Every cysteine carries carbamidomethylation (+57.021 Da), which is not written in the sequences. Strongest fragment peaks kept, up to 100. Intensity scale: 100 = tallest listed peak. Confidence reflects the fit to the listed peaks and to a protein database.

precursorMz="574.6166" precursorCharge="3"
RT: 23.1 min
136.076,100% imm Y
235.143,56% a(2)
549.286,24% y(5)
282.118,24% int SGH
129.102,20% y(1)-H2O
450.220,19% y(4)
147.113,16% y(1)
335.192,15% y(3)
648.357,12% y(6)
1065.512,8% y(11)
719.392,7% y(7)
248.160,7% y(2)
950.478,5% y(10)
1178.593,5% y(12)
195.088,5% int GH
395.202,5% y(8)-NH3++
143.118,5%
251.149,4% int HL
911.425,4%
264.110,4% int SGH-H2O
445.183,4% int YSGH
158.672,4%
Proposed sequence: VYSGHLDSGSAVVN(+0.98)STK 99%
PTMs: deamidation on N14
Molecular formula: C73H116N20O28
Calculated monoisotopic mass: 1720.8268 Da
Precursor error: +0.7 ppm
Bond coverage: 10 of 16
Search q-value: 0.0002
From protein: Elongation factor G (fusA, A0A4Y4B0X9)
Stretches of unproven order: V1-H5, S8-S10

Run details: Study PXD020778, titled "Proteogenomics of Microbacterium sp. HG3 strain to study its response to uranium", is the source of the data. The sample derives from Microbacterium sp. Sample details: strain: HG3. Proteins were digested with trypsin. Instrument used: Q Exactive HF.